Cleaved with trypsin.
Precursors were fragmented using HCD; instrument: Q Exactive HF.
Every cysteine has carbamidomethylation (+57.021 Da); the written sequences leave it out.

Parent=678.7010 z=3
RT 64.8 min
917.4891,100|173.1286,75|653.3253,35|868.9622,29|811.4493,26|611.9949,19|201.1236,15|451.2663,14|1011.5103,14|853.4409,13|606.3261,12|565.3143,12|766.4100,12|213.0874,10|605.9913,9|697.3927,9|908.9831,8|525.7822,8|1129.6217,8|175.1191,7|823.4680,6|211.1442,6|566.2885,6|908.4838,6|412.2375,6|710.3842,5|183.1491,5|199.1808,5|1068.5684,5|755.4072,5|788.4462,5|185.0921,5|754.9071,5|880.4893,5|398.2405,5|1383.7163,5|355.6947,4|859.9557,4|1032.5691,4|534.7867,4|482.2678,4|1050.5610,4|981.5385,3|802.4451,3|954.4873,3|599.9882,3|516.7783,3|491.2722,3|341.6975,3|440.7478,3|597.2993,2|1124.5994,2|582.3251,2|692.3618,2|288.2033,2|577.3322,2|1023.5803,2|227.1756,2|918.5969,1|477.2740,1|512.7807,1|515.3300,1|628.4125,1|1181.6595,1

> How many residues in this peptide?
A total of 18 residues.

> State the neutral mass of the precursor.
Mass (neutral) 2033.081 Da, computed as (m/z − 1.00728) × 3.

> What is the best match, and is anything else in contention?
1) SLPDLDRLLGTSLSDYIR (prob. 99%)

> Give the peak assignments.
y(1) at 175.12, y(2) at 288.20, y(3) at 451.27, y(4) at 566.29, y(5) at 653.33, y(6) at 766.41, y(7) at 853.44, y(8) at 954.49, y(9) at 1011.51, y(10) at 1124.60, y(12) 2+ at 697.39, y(13) 2+ at 754.91, y(14) 2+ at 811.45, y(15) 2+ at 868.96, y(16) 2+ at 917.49, y(16) 3+ at 611.99, b(2) at 201.12, b(9) at 1023.58, b(11) at 1181.66, y(14)-H2O 2+ at 802.45, y(15)-H2O 2+ at 859.96, y(16)-H2O 2+ at 908.48, y(16)-NH3 2+ at 908.98, b(11)-H2O 2+ at 582.33, a(2) at 173.13, internal LP-CO at 183.15, internal PD-CO at 185.09, internal LL-CO at 199.18, internal LP at 211.14, internal PD at 213.09, internal LL at 227.18, internal PDLDR at 597.30, internal PDLDRL at 710.38, y(13) 2+ isotope at 755.41